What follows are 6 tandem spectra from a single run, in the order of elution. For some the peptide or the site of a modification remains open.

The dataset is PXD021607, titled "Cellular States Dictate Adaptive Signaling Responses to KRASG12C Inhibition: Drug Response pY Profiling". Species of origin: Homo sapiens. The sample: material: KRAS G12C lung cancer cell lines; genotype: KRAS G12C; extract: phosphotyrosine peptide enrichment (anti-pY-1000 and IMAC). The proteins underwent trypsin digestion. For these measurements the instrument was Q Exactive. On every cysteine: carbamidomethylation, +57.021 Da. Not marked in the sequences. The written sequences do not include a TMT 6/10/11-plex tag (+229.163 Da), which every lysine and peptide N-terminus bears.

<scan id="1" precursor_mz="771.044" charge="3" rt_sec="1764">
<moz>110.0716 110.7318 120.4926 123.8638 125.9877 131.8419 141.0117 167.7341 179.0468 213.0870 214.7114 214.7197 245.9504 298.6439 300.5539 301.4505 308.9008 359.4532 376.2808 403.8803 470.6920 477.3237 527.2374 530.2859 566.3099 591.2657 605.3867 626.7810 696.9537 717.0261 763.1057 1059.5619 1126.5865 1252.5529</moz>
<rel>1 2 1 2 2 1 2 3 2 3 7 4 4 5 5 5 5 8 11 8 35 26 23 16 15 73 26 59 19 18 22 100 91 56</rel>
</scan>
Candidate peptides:
* SQY[Phospho]HDLQAPDNQQTK | 0.99
Chemical formula: C90[13C]8H154N25[15N]2O35P | Intensity explained: 65%
Ion assignments:
- imm H, 110.0716
- internal-PD, 213.0870
- y1+, 376.2808
- b5++, 470.6920
- y2+, 477.3237
- b6++, 527.2374
- y7++, 530.2859
- b7++, 591.2657
- y3+, 605.3867
- b8++, 626.7810
- y7+, 1059.5619
- b8+, 1252.5529

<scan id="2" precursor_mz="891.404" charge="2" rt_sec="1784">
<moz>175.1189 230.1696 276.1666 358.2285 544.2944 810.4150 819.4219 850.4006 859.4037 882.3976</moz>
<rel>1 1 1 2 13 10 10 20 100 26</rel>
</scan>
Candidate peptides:
* QADSEM[Oxidation]TGY[Phospho]VVTR | 0.70
* QADS[Phospho]EM[Oxidation]TGYVVTR | 0.10
* QADSEM[Oxidation]T[Phospho]GYVVTR | 0.05
Too few site-determining ions to place the modification firmly.
Ion assignments, assuming the first:
- y1+, 175.1189
- whole tag, 230.1696
- y2+, 276.1666
- b1+, 358.2285
- b3+, 544.2944
- precursor-CH4SO++, 859.4037
- precursor-H2O++, 882.3976

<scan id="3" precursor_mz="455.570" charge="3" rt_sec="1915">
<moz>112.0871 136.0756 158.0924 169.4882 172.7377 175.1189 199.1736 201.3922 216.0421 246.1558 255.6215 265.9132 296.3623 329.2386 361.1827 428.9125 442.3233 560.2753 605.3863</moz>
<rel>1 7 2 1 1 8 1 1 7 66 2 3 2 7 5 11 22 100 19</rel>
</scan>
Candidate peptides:
* VLYY[Phospho]RDAR | 0.85
* VLY[Phospho]YRDAR | 0.10
Too few site-determining ions to place the modification firmly.
Chemical formula: C56[13C]4H95N15[15N]O18P | Intensity explained: 91% | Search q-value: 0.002
Ion assignments, assuming the first:
- imm R-NH3, 112.0871
- imm Y, 136.0756
- y1-NH3+, 158.0924
- y1+, 175.1189
- imm Y(ph), 216.0421
- y2+, 246.1558
- b1+, 329.2386
- y3+, 361.1827
- b2+, 442.3233
- b6++, 560.2753
- b3+, 605.3863

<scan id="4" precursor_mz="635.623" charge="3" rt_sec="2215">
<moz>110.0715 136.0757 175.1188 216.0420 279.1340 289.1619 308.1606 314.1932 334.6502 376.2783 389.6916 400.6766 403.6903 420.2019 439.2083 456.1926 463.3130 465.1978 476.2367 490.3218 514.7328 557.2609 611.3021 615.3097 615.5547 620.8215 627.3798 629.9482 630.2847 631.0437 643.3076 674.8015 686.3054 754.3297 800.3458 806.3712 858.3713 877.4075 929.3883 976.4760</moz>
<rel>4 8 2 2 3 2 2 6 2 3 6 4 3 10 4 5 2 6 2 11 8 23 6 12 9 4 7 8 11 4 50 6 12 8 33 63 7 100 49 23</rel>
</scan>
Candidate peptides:
* Y[Phospho]GIYAVENEHMNR | 0.99
Chemical formula: C77[13C]4H123N21[15N]O27PS | Intensity explained: 83% | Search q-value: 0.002
Ion assignments:
- imm H, 110.0715
- imm Y, 136.0757
- y1+, 175.1188
- imm Y(ph), 216.0420
- y4++, 279.1340
- y2+, 289.1619
- y5-H2O++, 334.6502
- y6++, 400.6766
- y3+, 420.2019
- y7-H2O++, 456.1926
- y7++, 465.1978
- y8++, 514.7328
- y4+, 557.2609
- a3+, 615.3097
- precursor-NH3+++, 629.9482
- precursor-NH3+++ isotope, 630.2847
- b3+, 643.3076
- y5+, 686.3054
- y6+, 800.3458
- b4+, 806.3712
- b5+, 877.4075
- y7+, 929.3883
- b6+, 976.4760

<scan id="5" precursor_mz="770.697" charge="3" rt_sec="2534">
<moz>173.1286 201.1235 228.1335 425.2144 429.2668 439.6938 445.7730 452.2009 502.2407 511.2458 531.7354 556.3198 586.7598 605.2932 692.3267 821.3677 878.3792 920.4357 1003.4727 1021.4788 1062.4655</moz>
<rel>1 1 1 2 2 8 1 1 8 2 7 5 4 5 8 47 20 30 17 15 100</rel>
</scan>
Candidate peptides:
* CTNSEVTVQPSPY[Phospho]LSYR | 0.85
* CTNSEVTVQPSPYLSY[Phospho]R | 0.10
Too few site-determining ions to place the modification firmly.
Chemical formula: C94[13C]4H154N24[15N]O35PS | Intensity explained: 93% | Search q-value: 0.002
Ion assignments, assuming the first:
- internal-VT-CO, 173.1286
- internal-VT, 201.1235
- internal-VQ, 228.1335
- y3+, 425.2144
- y6++, 439.6938
- y8++, 531.7354
- y9-H2O++, 586.7598
- b3+, 605.2932
- b4+, 692.3267
- b5+, 821.3677
- y6+, 878.3792
- b6+, 920.4357
- b7-H2O+, 1003.4727
- b7+, 1021.4788
- y8+, 1062.4655

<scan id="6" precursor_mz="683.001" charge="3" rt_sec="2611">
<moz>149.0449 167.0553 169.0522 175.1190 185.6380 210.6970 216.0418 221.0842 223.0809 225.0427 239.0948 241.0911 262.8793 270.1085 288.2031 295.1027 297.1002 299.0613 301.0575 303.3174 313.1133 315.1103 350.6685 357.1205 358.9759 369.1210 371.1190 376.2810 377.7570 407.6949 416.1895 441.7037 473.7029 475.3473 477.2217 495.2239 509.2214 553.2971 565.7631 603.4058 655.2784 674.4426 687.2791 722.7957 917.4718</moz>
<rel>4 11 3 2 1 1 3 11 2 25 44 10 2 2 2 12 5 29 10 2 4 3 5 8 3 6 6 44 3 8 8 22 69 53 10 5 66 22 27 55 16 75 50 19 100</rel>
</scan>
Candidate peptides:
* EGHM[Oxidation]MDALY[Phospho]AQVK | 0.90
* EGHMM[Oxidation]DALY[Phospho]AQVK | 0.10
Too few site-determining ions to place the modification firmly.
Chemical formula: C80[13C]8H142N19[15N]2O28PS2 | Intensity explained: 70% | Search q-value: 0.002
Ion assignments, assuming the first:
- imm Y(ph), 216.0418
- b4++, 350.6685
- internal-LY[Phospho], 357.1205
- y1+, 376.2810
- b5++, 416.1895
- b6++, 473.7029
- y2+, 475.3473
- b7++, 509.2214
- b3+, 553.2971
- b8++, 565.7631
- y3+, 603.4058
- y4+, 674.4426
- b9++, 687.2791
- b10++, 722.7957
- y5+, 917.4718